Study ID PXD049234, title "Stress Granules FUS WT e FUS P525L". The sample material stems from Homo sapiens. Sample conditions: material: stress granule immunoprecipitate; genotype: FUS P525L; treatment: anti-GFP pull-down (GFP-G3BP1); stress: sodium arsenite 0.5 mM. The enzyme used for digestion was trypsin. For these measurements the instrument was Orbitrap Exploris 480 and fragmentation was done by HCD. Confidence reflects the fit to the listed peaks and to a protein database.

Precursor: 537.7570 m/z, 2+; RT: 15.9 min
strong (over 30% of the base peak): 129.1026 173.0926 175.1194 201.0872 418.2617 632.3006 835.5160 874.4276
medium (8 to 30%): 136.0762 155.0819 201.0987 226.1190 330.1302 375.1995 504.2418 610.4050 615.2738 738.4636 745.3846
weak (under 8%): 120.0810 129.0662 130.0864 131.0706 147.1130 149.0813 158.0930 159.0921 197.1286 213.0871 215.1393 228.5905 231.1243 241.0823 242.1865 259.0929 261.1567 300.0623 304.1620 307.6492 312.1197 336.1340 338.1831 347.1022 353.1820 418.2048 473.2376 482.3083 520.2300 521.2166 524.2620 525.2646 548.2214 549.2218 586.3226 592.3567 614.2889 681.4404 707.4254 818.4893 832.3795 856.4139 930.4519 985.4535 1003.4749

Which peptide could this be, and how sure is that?
AEELQEAER
Estimated confidence: 99%

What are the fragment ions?
y1-NH3	158.0930
a2	173.0926
y1	175.1194
b2	201.0872
y2	304.1620
y5-H2O++	307.6492
b3-H2O	312.1197
b3	330.1302
y3	375.1995
y4	504.2418
y5-H2O	614.2889
y5-NH3	615.2738
y5	632.3006
y6	745.3846
y7-H2O	856.4139
y7	874.4276
y8-H2O	985.4535
y8	1003.4749

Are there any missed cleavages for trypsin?
None present.